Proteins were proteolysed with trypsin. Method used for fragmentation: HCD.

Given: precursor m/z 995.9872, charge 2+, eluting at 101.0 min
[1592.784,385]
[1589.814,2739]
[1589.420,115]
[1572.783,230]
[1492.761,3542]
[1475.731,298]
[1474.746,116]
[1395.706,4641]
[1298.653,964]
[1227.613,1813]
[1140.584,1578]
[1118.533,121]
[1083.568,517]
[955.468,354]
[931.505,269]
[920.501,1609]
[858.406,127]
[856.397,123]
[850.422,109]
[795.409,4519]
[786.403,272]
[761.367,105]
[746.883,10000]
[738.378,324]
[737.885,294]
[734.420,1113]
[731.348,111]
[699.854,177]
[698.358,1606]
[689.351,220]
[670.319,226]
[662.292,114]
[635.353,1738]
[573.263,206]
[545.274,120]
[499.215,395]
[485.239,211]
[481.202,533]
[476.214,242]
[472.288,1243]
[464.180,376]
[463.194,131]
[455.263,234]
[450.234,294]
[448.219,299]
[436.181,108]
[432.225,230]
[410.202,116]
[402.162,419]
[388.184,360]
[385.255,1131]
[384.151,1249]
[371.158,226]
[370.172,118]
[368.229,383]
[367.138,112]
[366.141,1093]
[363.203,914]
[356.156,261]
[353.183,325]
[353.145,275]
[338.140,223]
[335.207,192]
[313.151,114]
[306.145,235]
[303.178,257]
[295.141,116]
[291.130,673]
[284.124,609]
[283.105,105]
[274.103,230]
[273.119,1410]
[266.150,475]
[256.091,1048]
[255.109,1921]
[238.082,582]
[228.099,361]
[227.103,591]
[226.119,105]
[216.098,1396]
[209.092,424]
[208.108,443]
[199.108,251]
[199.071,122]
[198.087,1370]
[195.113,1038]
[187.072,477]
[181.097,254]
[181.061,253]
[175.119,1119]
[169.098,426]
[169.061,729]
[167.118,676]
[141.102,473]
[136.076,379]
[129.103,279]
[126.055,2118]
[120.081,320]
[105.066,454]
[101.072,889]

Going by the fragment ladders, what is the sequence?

Neutral mass 1989.960 Da (precursor m/z 995.9872, 2+).

y series, read from the C-terminus, beginning at water plus a proton (19.018):
y1 175.119: +156.101 = R
y3 385.255: +210.136 = perhaps L/I + P (order unknown)
y4 472.288: +87.033 = S
y5 635.353: +163.065 = Y
y6 734.420: +99.067 = V
y7 920.501: +186.081 = W
y8 1083.568: +163.067 = Y
y9 1140.584: +57.016 = G
y10 1227.613: +87.029 = S
y11 1298.653: +71.040 = A
y12 1395.706: +97.053 = P
y13 1492.761: +97.055 = P
y14 1589.814: +97.053 = P
Remaining mass between the last y ion and MH+: 401.15 = residues left unassigned

The b-ion series, read from the N-terminus, with a start of 1.007 (one proton):
b 187.072: +186.065 = perhaps W, or A + D, or E + G (order unknown)
b 274.103: +87.031 = S
b 402.162: +128.059 = Q
b 499.215: +97.053 = P

Partial sequence: <186.065>SQPPPASGYWVYS<210.136>R.

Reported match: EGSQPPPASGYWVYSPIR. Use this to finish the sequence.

The gap of 186.065 is EG, calculated 186.064.
The gap of 210.136 is PI, calculated 210.137.
Peptide mass: 1989.958 Da (calculated).

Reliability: very high
Matched peaks:
175.119,y1
385.255,y3
472.288,y4
635.353,y5
734.420,y6
920.501,y7
1083.568,y8
1140.584,y9
1227.613,y10
1298.653,y11
1395.706,y12
698.358,y12²⁺
1492.761,y13
746.883,y13²⁺
1589.814,y14
795.409,y14²⁺
187.072,b2
274.103,b3
402.162,b4
499.215,b5
368.229,y3-NH3
455.263,y4-NH3
689.351,y12-H2O²⁺
1474.746,y13-H2O
1475.731,y13-NH3
737.885,y13-H2O²⁺
1572.783,y14-NH3
786.403,y14-H2O²⁺
169.061,b2-H2O
256.091,b3-H2O
384.151,b4-H2O
481.202,b5-H2O
141.102,int PA-CO
167.118,int PP-CO
169.098,int PA
195.113,int PP
198.087,int SQ-H2O
216.098,int SQ
226.119,int QP
255.109,int GSQ-H2O
266.150,int PPA
273.119,int GSQ
295.141,int SQP-H2O
313.151,int SQP
353.183,int PPAS
363.203,int PPPA
370.172,int GSQP
410.202,int SQPP
450.234,int PPPAS
476.214,int PASGY
573.263,int PPASGY
662.292,int PASGYW
101.072,immonium Q
136.076,immonium Y